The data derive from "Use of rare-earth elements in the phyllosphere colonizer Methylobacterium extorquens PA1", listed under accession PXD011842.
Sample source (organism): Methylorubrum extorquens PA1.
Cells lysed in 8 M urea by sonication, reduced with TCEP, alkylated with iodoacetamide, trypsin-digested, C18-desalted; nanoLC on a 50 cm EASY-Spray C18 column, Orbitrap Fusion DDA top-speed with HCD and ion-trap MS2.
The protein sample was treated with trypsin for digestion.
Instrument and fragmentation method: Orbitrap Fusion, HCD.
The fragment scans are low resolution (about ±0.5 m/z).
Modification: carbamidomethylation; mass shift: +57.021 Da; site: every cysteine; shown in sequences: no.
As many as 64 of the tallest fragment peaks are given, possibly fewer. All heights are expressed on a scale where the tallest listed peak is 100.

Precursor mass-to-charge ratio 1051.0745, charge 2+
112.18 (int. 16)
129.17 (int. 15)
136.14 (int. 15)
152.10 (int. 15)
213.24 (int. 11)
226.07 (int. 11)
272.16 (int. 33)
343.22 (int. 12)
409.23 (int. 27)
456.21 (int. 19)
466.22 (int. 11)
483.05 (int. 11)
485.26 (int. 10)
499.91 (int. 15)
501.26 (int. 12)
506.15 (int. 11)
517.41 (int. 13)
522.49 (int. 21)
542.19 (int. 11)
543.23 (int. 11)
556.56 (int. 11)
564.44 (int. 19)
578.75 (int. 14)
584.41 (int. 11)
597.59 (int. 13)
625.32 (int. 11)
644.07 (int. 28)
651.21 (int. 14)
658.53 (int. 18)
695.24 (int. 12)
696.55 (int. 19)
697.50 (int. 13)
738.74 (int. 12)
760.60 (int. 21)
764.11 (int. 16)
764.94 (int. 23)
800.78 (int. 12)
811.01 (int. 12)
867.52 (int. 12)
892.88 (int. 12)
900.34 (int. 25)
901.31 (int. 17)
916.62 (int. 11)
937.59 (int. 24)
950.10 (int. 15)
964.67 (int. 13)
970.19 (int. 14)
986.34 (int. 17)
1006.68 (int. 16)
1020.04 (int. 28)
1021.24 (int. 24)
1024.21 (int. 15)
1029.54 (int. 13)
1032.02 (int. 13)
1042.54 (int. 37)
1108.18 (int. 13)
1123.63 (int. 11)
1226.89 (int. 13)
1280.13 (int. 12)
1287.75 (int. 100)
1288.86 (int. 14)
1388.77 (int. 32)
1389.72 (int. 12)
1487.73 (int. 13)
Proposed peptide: LVNETGVTPALNQIELHPR, probability 99%
Mods: none
Elemental formula: C92H153N27O29
Explained intensity: 30%
Cleavages seen: 8 of 18
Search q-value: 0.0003
Peak labels:
m/z 213.24: b2
m/z 272.16: y2
m/z 409.23: y3
m/z 456.21: b4
m/z 695.24: y12 2+ or b7-H2O
m/z 1006.68: y8
m/z 1042.54: parent-H2O 2+
m/z 1287.75: y11
m/z 1288.86: y11 M+1
m/z 1388.77: y12
m/z 1389.72: y12 M+1
m/z 1487.73: y13